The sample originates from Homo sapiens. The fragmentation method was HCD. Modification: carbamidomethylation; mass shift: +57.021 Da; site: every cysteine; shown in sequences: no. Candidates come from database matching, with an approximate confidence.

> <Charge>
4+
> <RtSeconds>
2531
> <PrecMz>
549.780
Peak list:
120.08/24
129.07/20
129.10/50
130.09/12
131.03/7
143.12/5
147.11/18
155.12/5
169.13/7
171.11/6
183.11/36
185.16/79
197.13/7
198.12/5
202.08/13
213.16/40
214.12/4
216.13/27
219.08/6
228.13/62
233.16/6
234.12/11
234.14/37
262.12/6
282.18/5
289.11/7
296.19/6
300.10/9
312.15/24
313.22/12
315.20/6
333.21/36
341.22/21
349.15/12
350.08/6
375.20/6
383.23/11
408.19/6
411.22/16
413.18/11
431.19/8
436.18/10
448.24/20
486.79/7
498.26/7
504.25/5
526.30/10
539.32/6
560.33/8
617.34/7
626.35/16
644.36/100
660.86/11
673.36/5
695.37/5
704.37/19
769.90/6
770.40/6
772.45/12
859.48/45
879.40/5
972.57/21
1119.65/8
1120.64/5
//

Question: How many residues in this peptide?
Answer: Residues: 20.

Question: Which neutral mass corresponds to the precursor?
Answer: From (m/z − 1.00728) × 4 we get 2195.091 Da.

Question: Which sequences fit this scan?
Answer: AVLVCDMSSNFLSKPVDVSK, 0.99

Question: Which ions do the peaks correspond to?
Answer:
  644.36 y6
  185.16 int VL-CO
  129.10 y1-H2O
  859.48 y8
  213.16 int VL
  234.14 y2
  333.21 y3
  216.13 y2-H2O
  120.08 F immonium
  312.15 int PVD
  972.57 y9
  448.24 y4
  704.37 y13²⁺
  147.11 y1
  626.35 y6-H2O
  411.22 int PVDV
  202.08 int SN
  349.15 int SNF
  772.45 y7
  130.09 y1-NH3
  660.86 y12²⁺
  234.12 int NF-CO
  436.18 int SSNF
  1119.65 y10
  560.33 y10²⁺
  197.13 int PV
  498.26 int PVDVS
  289.11 int SSN
  169.13 int PV-CO
  486.79 y9²⁺
  617.34 y11²⁺
  262.12 int NF
  171.11 b2
  315.20 y3-H2O
  770.40 y14²⁺ isotope
  375.20 int NFL
  219.08 int MS
  769.90 y14²⁺
  143.12 a2
  695.37 y13-H2O²⁺

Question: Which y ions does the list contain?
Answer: y1, y2, y3, y4, y6, y7, y8, y9, y10, y11, y12, y13 and y14.

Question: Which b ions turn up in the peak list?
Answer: b2.

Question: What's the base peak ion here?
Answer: m/z 644.36, ion y6, the last 6 residues (PVDVSK), charge 1+.

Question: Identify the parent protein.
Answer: Phosphoserine aminotransferase (PSAT1, Q9Y617), residues 171 to 190.